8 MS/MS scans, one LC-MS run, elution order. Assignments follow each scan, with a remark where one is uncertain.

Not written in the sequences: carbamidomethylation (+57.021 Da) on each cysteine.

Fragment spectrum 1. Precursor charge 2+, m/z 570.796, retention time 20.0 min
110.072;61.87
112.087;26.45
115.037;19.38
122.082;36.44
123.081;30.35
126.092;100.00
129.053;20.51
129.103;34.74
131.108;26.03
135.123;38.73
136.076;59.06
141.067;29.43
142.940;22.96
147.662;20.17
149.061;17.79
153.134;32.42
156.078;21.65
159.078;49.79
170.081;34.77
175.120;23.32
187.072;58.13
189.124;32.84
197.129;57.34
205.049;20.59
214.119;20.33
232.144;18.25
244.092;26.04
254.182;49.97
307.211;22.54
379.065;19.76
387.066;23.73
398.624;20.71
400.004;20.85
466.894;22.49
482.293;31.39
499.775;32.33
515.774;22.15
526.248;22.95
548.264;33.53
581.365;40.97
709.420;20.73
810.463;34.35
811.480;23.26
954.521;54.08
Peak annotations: 153.134 (y1), 254.182 (y2), 482.293 (y4), 581.365 (y5), 709.420 (y6), 810.463 (y7), 954.521 (y9), 187.072 (b2), 244.092 (b3), 135.123 (y1-H2O), 159.078 (a2)
Shortlist:
1) ADGSTQVIDTK(+6) (prob. 99%)

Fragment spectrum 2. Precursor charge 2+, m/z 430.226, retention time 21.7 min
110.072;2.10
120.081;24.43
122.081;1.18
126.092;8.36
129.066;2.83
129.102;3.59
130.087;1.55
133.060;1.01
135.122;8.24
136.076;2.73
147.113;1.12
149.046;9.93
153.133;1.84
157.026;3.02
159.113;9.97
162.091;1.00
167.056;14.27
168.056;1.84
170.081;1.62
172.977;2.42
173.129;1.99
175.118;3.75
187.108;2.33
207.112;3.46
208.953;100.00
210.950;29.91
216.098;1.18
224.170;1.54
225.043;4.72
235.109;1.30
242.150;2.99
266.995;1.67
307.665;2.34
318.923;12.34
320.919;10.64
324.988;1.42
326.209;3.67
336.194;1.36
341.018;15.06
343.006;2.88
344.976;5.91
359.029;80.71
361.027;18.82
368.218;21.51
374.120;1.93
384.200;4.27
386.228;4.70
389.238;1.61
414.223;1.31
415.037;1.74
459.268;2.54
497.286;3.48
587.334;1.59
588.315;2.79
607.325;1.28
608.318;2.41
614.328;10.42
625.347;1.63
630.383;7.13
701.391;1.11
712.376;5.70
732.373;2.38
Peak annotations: 153.133 (y1), 224.170 (y2), 384.200 (y3), 497.286 (y4), 625.347 (y5), 712.376 (y6), 235.109 (b2), 135.122 (y1-H2O), 608.318 (y5-NH3), 207.112 (a2), 120.081 (immonium F)
Shortlist:
1) FSQICAK(+6) (prob. 90%)

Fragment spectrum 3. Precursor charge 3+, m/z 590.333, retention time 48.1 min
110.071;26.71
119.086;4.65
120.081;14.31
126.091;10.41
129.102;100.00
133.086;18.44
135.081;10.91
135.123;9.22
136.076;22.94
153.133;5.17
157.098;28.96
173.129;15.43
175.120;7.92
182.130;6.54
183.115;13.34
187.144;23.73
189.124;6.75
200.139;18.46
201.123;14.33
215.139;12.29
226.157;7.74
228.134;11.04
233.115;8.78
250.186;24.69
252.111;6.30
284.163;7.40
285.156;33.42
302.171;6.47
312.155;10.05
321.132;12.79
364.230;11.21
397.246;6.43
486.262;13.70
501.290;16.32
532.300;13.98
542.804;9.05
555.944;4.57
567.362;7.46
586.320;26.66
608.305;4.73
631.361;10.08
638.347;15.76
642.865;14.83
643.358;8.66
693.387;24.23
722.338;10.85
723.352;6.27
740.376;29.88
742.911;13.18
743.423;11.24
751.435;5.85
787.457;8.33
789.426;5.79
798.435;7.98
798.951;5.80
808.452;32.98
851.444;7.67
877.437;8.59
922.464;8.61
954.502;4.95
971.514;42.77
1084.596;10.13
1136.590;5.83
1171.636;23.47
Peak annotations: 153.133 (y1), 250.186 (y2), 364.230 (y3), 501.290 (y4), 638.347 (y5), 751.435 (y6), 808.452 (y7), 971.514 (y8), 486.262 (y8(2+)), 1084.596 (y9), 542.804 (y9(2+)), 1171.636 (y10), 586.320 (y10(2+)), 642.865 (y11(2+)), 693.387 (y12(2+)), 157.098 (b2), 285.156 (b3), 135.123 (y1-H2O), 798.435 (y14-NH3(2+)), 129.102 (a2), 173.129 (internal VT-CO), 183.115 (internal VT-H2O), 187.144 (internal TL-CO), 200.139 (internal VQ-CO), 201.123 (internal VT), 215.139 (internal TL), 228.134 (internal VQ), 252.111 (internal HN), 284.163 (internal TLS-H2O), 302.171 (internal TLS), 110.071 (immonium H), 136.076 (immonium Y)
Shortlist:
1) GVQVTLSIYGLHHNPK(+6) (prob. 99%)

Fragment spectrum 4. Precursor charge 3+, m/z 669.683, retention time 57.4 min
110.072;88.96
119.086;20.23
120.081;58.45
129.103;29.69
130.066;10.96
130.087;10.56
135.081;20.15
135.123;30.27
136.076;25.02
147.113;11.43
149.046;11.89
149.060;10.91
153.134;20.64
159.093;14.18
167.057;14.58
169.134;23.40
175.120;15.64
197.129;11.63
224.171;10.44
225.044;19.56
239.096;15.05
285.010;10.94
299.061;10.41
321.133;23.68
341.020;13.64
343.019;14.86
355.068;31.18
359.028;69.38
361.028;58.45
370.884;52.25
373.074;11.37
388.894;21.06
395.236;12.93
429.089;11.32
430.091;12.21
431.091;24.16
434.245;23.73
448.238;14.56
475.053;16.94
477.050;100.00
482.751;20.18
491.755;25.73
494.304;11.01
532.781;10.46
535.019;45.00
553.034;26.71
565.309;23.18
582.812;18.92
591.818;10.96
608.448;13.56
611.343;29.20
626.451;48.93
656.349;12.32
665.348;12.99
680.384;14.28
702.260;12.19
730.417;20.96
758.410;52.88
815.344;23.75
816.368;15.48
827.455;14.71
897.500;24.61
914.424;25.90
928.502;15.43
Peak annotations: 153.134 (y1), 897.500 (y8), 702.260 (b6), 815.344 (b7), 914.424 (b8), 135.123 (y1-H2O), 110.072 (immonium H), 120.081 (immonium F)
Shortlist:
1) GCFHAEIVPVTTTVLNDK(+6) (prob. 30%)

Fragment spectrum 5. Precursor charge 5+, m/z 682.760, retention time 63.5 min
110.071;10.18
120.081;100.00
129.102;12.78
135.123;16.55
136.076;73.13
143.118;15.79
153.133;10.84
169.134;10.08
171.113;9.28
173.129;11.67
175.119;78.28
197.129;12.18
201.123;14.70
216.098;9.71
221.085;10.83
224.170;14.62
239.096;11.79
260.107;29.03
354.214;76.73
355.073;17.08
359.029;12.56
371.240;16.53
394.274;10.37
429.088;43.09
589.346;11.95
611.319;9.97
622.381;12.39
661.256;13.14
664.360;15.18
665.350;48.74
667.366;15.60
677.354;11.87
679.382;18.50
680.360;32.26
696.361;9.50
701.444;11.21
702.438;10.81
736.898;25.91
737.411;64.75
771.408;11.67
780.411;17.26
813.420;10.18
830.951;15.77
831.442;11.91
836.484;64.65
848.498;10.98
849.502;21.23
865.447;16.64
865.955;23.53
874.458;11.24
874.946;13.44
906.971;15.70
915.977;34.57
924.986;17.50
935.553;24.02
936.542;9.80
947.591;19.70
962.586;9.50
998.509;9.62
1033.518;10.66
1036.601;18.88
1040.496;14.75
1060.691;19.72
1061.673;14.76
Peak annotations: 153.133 (y1), 224.170 (y2), 394.274 (y4), 622.381 (y6), 737.411 (y7), 836.484 (y8), 935.553 (y9), 1036.601 (y10), 664.360 (y12(2+)), 680.360 (b11(2+)), 736.898 (b12(2+)), 780.411 (b13(2+)), 830.951 (b14(2+)), 874.458 (b15(2+)), 924.986 (b16(2+)), 998.509 (b17(2+)), 135.123 (y1-H2O), 771.408 (b13-H2O(2+)), 865.447 (b15-H2O(2+)), 865.955 (b15-NH3(2+)), 915.977 (b16-H2O(2+)), 1033.518 (b18-NH3(2+)), 143.118 (internal AV-CO), 171.113 (internal AV), 173.129 (internal IS-CO), 201.123 (internal IS), 216.098 (internal SQ), 110.071 (immonium H), 120.081 (immonium F), 136.076 (immonium Y)
Shortlist:
1) FSCK(+6)GK(+6)QIHNFISTSTFSQYTVVDDIAVAK(+6) (prob. 99%)

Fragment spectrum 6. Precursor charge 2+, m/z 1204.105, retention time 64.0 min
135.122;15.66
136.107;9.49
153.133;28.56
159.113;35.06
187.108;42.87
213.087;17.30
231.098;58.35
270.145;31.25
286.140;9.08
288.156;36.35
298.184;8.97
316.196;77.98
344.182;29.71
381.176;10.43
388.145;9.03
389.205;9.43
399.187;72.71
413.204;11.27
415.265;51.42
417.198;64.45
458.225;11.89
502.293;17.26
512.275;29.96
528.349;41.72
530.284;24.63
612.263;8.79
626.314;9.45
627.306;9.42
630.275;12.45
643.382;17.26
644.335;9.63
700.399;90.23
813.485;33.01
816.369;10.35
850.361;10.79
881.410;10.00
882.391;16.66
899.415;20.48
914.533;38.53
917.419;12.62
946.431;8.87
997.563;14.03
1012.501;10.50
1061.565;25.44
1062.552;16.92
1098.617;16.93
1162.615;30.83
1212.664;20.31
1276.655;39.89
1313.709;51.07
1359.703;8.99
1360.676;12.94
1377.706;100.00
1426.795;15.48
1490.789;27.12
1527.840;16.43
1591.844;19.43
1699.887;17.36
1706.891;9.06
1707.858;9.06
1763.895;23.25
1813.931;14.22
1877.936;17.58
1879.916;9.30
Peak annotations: 153.133 (y1), 316.196 (y2), 415.265 (y3), 528.349 (y4), 643.382 (y5), 700.399 (y6), 813.485 (y7), 914.533 (y8), 1061.565 (y9), 1162.615 (y10), 1276.655 (y11), 1377.706 (y12), 1490.789 (y13), 1591.844 (y14), 1763.895 (y16), 1877.936 (y17), 187.108 (b2), 288.156 (b3), 417.198 (b4), 530.284 (b5), 816.369 (b8), 917.419 (b9), 135.122 (y1-H2O), 136.107 (y1-NH3), 298.184 (y2-H2O), 997.563 (y9-CH4SO), 1098.617 (y10-CH4SO), 1212.664 (y11-CH4SO), 1313.709 (y12-CH4SO), 1359.703 (y12-H2O), 1360.676 (y12-NH3), 1426.795 (y13-CH4SO), 1527.840 (y14-CH4SO), 1699.887 (y16-CH4SO), 1813.931 (y17-CH4SO), 270.145 (b3-H2O), 399.187 (b4-H2O), 512.275 (b5-H2O), 626.314 (b6-H2O), 627.306 (b6-NH3), 899.415 (b9-H2O), 1012.501 (b10-H2O), 159.113 (a2), 389.205 (a4), 213.087 (internal TE-H2O), 231.098 (internal TE), 286.140 (internal LGD), 344.182 (internal TEL), 388.145 (internal NGDT), 458.225 (internal TELN)
Shortlist:
1) SVTELNGDTITNTM(ox)TLGDIVYK(+6) (prob. 99%)

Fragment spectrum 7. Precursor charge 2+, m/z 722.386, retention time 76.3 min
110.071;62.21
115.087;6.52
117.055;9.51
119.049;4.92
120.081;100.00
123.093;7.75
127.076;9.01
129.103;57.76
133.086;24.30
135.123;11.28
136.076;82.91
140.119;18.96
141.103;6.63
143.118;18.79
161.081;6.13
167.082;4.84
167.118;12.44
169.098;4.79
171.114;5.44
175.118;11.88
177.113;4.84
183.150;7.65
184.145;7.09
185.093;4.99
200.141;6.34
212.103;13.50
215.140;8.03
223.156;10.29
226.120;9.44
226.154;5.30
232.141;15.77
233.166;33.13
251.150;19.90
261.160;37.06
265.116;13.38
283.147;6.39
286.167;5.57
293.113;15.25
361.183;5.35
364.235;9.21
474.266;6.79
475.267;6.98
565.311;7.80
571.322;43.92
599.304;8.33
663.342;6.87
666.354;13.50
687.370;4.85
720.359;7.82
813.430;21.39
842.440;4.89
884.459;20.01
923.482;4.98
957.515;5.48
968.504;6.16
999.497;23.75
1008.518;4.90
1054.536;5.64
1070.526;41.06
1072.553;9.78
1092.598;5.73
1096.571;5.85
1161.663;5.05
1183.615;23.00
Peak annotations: 175.118 (y1), 565.311 (y5), 666.354 (y6), 813.430 (y7), 884.459 (y8), 999.497 (y9), 1070.526 (y10), 1183.615 (y11), 261.160 (b2), 233.166 (a2), 120.081 (immonium F)
Shortlist:
1) IFIADAFTATAFR (prob. 99%)

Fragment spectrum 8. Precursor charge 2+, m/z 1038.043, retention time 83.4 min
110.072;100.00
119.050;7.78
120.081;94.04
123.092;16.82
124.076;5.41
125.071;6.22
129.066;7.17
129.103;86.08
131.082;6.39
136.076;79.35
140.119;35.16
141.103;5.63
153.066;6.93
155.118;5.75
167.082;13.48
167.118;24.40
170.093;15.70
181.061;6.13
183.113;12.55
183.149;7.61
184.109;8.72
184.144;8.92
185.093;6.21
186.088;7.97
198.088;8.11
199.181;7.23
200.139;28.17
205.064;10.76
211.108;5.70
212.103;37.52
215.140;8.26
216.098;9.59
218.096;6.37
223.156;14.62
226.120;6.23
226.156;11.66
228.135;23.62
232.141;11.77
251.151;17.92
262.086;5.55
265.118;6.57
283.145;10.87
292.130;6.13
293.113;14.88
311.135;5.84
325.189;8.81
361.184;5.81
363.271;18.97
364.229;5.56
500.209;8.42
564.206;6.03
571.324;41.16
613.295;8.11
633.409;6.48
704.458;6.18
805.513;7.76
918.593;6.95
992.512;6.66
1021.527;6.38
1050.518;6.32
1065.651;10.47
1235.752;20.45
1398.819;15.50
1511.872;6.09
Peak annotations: 363.271 (y3), 633.409 (y6), 1065.651 (y10), 1235.752 (y12), 1398.819 (y13), 1511.872 (y14), 205.064 (b2), 262.086 (b3), 564.206 (b7), 198.088 (b3-CH4SO), 500.209 (b7-CH4SO), 613.295 (b8-CH4SO), 216.098 (internal SGA), 120.081 (immonium F), 136.076 (immonium Y)
Shortlist:
1) M(ox)GGSSGALYGLFLTAAAQPLK(+6) (prob. 40%)

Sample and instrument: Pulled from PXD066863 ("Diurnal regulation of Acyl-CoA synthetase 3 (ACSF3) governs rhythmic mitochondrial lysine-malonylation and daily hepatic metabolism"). Material from Mus musculus was analysed. Sample details: material: liver; genotype: Acsf3 knockdown (sh-Acsf3); time: 21 hour; extract: anti-malonyl-lysine antibody enrichment; spike-in: heavy SILAC liver reference mix. The peptides result from digestion with trypsin. MS2 spectra: HCD, acquired on Orbitrap Exploris 480.